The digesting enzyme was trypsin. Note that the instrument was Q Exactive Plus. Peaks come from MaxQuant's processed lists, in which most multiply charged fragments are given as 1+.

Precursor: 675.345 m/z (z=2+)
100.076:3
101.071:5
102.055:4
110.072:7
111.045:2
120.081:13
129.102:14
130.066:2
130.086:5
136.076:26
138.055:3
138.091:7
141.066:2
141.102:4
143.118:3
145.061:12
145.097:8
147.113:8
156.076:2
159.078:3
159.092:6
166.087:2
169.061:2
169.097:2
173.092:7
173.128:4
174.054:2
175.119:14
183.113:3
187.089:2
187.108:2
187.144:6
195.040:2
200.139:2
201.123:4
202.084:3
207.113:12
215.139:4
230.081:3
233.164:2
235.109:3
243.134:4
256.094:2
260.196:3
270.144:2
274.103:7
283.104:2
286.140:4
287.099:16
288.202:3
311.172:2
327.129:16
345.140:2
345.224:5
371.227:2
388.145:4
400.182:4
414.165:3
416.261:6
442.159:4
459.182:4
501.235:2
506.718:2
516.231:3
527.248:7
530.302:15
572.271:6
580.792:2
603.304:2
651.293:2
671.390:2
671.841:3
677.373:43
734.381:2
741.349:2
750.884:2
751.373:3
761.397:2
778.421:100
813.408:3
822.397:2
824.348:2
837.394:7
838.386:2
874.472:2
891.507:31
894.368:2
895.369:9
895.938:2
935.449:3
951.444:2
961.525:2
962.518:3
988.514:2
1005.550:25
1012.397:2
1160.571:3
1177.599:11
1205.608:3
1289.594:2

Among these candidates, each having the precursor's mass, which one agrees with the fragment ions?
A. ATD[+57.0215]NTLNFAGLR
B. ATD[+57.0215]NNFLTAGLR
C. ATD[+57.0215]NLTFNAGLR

C fits best. Matched ions (b and y): 11 for A, 10 for B and 14 for C.

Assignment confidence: probable
Assigned peaks: 120.081 imm F; 145.097 a2; 173.092 b2; 175.119 y1; 187.144 int. LT-CO; 215.139 int. LT; 256.094 int. TD[+57.0215]-H2O; 274.103 int. TD[+57.0215]; 287.099 int. D[+57.0215]N; 288.202 y2; 327.129 b3-H2O; 345.140 b3; 345.224 y3; 388.145 int. TD[+57.0215]N; 400.182 int. D[+57.0215]NL; 416.261 y4; 442.159 b4-NH3; 459.182 b4; 530.302 y5; 572.271 b5; 580.792 y10-NH3^2; 677.373 y6; 761.397 y7-NH3; 778.421 y7; 874.472 y8-NH3; 891.507 y8; 988.514 y9-NH3; 1005.550 y9; 1160.571 y10-NH3; 1177.599 y10